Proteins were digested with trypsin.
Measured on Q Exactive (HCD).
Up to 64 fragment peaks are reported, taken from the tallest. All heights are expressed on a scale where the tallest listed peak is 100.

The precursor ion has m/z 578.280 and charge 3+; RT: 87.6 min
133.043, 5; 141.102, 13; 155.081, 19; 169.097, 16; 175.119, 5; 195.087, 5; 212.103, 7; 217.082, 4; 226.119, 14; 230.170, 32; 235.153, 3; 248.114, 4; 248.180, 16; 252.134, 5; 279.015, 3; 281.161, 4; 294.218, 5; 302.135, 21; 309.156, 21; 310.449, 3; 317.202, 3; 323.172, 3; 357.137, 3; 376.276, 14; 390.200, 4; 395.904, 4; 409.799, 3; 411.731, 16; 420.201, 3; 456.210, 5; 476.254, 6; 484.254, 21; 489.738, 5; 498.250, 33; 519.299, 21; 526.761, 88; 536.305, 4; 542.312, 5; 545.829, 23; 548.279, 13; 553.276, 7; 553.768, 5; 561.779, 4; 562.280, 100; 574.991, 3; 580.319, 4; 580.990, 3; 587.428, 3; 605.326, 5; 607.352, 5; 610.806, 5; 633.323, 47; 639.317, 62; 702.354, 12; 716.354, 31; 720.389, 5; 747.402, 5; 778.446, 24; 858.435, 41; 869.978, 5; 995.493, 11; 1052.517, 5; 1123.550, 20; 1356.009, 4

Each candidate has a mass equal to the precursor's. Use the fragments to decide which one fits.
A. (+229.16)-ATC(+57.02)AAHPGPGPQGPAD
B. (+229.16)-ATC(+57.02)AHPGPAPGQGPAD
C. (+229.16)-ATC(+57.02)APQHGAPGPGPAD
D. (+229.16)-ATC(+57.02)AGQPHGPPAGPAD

C, which is (+229.16)-ATC(+57.02)APQHGAPGPGPAD.

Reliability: very high, 99%
Marked peaks: [(133.043, "imm(C(cam))"), (141.102, "int(AP-28)"), (155.081, "int(PG)"), (169.097, "int(AP)"), (195.087, "int(HG)"), (212.103, "int(GPG)"), (226.119, "int(PQ)"), (230.170, "tag ion"), (252.134, "int(PGP)"), (302.135, "y3"), (309.156, "int(PGPG)"), (323.172, "int(APGP)"), (420.201, "int(PQHG)"), (456.210, "y5"), (489.738, "b7-17^2"), (498.250, "b7^2"), (526.761, "b8^2"), (553.276, "b9-18^2"), (553.768, "b9-17^2"), (562.280, "b3"), (605.326, "a4"), (610.806, "b10^2"), (633.323, "b4"), (639.317, "b11^2"), (716.354, "b13^2"), (858.435, "b6"), (995.493, "b7"), (1052.517, "b8"), (1123.550, "b9")]